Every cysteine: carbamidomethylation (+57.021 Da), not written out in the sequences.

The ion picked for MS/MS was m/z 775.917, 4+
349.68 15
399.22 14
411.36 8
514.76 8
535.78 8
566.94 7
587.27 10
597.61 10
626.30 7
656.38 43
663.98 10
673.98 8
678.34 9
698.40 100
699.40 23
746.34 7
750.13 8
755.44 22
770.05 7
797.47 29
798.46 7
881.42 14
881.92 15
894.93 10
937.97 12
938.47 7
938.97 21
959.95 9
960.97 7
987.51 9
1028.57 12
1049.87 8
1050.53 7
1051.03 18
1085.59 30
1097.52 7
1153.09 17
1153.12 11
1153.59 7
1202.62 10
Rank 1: YRQGEIINGRWAM[+15.9949]LGIVGCIVPELLAR
Posterior probability: 90%
Theoretical neutral mass: 3099.6474 Da
Intensity explained: 49%
Protein: Chloroplast light-harvesting complex II protein Lhcbm3 (A4QPH9)
Location: 149-175
Peak labels:
349.68,y6(2+)
399.22,y7(2+)
535.78,y9(2+)
698.40,y6
699.40,y6 13C
746.34,y14-H2O(2+)
755.44,y14(2+)
797.47,y7
798.46,y7 13C
881.92,b15(2+)
937.97,b16(2+)
987.51,b17(2+)
1153.09,b20(2+)
1202.62,b21(2+)

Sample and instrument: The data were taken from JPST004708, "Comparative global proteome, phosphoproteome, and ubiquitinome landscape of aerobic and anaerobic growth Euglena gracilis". The sample was sourced from Euglena gracilis. Conditions of this sample: strain: NIES-48; material: cells; treatment: aerobic; medium: nitrogen-free modified Cramer-Myers medium pH 3.5; extract: K-epsilon-GG ubiquitin remnant peptide enrichment; method: timsTOF HT, 60 min gradient, DDA. Digestion enzyme: trypsin. Fragments were measured at unit resolution, so match them within 0.5 m/z.